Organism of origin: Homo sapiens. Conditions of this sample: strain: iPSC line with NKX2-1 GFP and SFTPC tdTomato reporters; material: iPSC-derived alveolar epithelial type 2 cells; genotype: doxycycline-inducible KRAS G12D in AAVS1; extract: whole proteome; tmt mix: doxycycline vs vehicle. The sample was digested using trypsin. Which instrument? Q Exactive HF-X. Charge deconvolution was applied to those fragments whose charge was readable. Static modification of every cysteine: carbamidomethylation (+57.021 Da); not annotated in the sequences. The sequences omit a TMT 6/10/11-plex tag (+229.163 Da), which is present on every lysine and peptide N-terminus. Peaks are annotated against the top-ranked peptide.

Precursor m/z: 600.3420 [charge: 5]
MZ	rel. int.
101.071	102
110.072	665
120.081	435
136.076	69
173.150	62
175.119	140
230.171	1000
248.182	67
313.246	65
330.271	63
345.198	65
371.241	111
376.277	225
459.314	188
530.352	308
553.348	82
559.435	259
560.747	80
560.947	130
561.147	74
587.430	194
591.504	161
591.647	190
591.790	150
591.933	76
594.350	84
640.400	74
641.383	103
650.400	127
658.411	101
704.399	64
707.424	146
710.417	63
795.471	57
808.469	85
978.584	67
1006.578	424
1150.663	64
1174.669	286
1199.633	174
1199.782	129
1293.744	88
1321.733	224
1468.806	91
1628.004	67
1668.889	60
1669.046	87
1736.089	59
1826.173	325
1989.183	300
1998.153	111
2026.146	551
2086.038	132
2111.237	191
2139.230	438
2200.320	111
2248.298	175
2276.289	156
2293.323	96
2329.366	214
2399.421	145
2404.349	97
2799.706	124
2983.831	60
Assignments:
230.171  cleaved tag
110.072  immonium H
2026.146  b12
2139.230  b13
120.081  immonium F
1006.578  b5
530.352  y3-CH4SO
1174.669  b7
376.277  y1
1321.733  b8
2111.237  a13
459.314  y2-CH4SO
2248.298  a14
2276.289  b14
1998.153  a12
101.071  immonium Q
658.411  y4-CH4SO
2404.349  b15
1468.806  b9
1293.744  a8
594.350  y3
978.584  a5
704.399  y4-H2O
1668.889  b11
795.471  y5-CH4SO
Likeliest peptide: CATSKPAFFAEKLHQAM(ox)K (99%)
Modified residues: oxidation on M17 | Formula: C124[13C]16H225N29[15N]4O34S2 | Monoisotopic mass: 2996.6751 Da | Mass error: -0.5 ppm | Matched intensity: 57% | Bond coverage: 10 of 17 | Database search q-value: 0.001 | Protein match: Annexin A1 (ANXA1, P04083) | Residues: 270-287 | Organism: Homo sapiens | Measured neutral mass: 2996.674 Da | Residues whose order the peaks leave open: C1-K5, P6-A7, A10-E11, A16-M17